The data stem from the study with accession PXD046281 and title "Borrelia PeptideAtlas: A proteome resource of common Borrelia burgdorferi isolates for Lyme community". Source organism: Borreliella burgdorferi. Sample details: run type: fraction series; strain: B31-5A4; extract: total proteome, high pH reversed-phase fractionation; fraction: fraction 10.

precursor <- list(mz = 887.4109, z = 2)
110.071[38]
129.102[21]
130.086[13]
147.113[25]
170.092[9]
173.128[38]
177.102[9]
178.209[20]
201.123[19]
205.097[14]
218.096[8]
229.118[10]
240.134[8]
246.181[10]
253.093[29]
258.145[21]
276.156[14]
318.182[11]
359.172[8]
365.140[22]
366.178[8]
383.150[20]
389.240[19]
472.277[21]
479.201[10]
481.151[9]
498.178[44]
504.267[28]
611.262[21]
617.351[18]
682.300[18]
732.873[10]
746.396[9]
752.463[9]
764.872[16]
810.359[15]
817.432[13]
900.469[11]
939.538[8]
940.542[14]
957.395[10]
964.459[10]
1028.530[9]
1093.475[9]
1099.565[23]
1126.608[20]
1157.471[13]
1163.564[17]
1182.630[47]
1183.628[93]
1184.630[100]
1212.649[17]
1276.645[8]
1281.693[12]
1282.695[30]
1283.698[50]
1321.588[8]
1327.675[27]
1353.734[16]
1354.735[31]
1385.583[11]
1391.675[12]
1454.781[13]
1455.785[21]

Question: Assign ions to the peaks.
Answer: [(147.113, "y1+ +K"), (276.156, "y2+ +E"), (389.240, "y3+ +L"), (504.267, "y4+ +D"), (617.351, "y5+ +I"), (746.396, "y6+ +E"), (817.432, "y7+ +A"), (964.459, "y8+ +M(ox)"), (1163.564, "y10+ +AQ"), (1276.645, "y11+ +L"), (1391.675, "y12+ +D"), (764.872, "y13++ +H"), (383.150, "b3+ +NMH"), (498.178, "b4+ +D"), (611.262, "b5+ +L"), (682.300, "b6+ +A"), (810.359, "b7+ +Q"), (957.395, "b8+ +M(ox)"), (479.201, "b8++"), (1157.471, "b10+ +AE"), (1385.583, "b12+ +ID"), (129.102, "y1-H2O+"), (130.086, "y1-NH3+"), (258.145, "y2-H2O+"), (900.469, "y8-CH4SO+"), (1028.530, "y9-CH4SO+"), (1099.565, "y10-CH4SO+"), (1212.649, "y11-CH4SO+"), (1327.675, "y12-CH4SO+"), (732.873, "y13-CH4SO++"), (365.140, "b3-H2O+"), (481.151, "b4-NH3+"), (1093.475, "b10-CH4SO+"), (1321.588, "b12-CH4SO+"), (218.096, "a2+"), (366.178, "int(HDL)"), (110.071, "Imm-H")]

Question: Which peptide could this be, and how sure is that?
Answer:
  NMHDLAQM(ox)AEIDLEK	very high

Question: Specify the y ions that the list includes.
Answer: y1, y2, y3, y4, y5, y6, y7, y8, y10, y11, y12 and y13.

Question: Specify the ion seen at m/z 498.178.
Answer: The peak at m/z 498.178 is assigned to b4+, which represents the first 4 residues (NMHD), charge 1+.

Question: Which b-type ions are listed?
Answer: b3, b4, b5, b6, b7, b8, b10 and b12.

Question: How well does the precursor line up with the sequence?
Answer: The calculated m/z comes out at 887.4109, for an error of 0.0 ppm.